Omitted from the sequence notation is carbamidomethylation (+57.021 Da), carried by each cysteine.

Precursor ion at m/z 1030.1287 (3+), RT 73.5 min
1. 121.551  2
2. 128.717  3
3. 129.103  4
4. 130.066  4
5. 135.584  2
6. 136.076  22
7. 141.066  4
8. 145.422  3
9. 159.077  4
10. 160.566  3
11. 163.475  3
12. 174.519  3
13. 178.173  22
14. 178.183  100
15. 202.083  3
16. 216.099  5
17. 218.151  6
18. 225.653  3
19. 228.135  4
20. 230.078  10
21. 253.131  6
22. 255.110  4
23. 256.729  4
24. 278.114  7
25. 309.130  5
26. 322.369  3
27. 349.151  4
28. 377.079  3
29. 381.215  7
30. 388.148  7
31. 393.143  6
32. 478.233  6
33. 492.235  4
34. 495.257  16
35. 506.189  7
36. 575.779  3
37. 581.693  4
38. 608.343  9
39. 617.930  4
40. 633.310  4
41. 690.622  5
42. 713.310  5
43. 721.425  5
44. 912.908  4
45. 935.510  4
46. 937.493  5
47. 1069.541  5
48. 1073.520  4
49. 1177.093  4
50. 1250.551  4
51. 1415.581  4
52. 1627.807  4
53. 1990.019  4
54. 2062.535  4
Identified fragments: y2+ +AK 218.151, y3+ +Y 381.215, y4+ +N 495.257, y5+ +I 608.343, y6+ +L 721.425, y8+ +TD 937.493, y19++ 1073.520, b2+ +GT 159.077, b4+ +ND 388.148, y1-H2O+ 129.103, y4-NH3+ 478.233, y11-H2O++ 633.310, b2-H2O+ 141.066, b3-H2O+ 255.110, int(GNH) 309.130, int(NYA) 349.151, int(NDY) 393.143, immonium Y 136.076
Proposed peptide: GTNDYYNDPNGNHLTESQMTDLINYAK [fairly confident]
Modifications: none; Elemental formula: C131H194N36O49S; Mass error: +4.1 ppm; Matched intensity: 32%; Cleavages seen: 9 of 26; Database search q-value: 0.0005

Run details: The digestion used trypsin. Mass spectrometer: Orbitrap Fusion Lumos. Fragmentation method: HCD.